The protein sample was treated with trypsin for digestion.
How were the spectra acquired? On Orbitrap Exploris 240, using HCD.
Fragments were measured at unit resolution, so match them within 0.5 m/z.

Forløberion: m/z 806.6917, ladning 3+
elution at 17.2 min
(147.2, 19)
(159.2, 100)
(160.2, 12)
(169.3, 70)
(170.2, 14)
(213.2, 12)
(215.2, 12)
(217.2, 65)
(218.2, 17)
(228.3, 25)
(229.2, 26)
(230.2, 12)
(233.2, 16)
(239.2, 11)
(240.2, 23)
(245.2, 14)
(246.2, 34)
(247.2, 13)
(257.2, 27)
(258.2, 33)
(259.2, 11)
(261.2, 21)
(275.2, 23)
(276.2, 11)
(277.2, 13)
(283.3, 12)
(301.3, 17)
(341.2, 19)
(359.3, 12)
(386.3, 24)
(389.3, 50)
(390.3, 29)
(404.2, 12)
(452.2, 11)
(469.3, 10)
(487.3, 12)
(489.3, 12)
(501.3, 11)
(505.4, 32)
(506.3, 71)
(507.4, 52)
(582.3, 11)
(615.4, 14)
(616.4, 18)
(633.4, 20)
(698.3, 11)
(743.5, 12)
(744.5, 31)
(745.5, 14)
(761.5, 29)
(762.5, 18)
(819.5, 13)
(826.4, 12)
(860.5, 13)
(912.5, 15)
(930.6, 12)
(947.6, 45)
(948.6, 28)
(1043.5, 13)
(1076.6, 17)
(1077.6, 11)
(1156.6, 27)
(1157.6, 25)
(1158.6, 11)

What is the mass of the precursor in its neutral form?
2417.053 Da = 3 × (m/z − 1.00728).

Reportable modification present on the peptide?
The answer is no.

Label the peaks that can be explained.
147.2 = y1, 275.2 = y2, 404.2 = y3, 505.4 = y4, 633.4 = y5, 761.5 = y6, 860.5 = y7, 947.6 = y8, 1076.6 = y9, 245.2 = b2, 698.3 = b6, 826.4 = b7, 1156.6 = b10, 257.2 = y2-H2O, 386.3 = y3-H2O, 616.4 = y5-NH3, 743.5 = y6-H2O, 744.5 = y6-NH3, 930.6 = y8-NH3, 217.2 = a2, 159.2 = imm W, 745.5 = y6-NH3 iso1, 762.5 = y6 iso1, 948.6 = y8 iso1, 1077.6 = y9 iso1

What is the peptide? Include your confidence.
IMDNSHQQSDWESVQQTEQK (0.99)

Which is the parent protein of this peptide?
Bee antiviral protein-1 (bap-1, A0A222LPT2), residues 1263 to 1282; it is shared, with other genes numbering 1.

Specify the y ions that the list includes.
y1, y2, y3, y4, y5, y6, y7, y8 and y9.

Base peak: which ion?
Assignment for m/z 159.2: imm W, i.e. the immonium ion of tryptophan.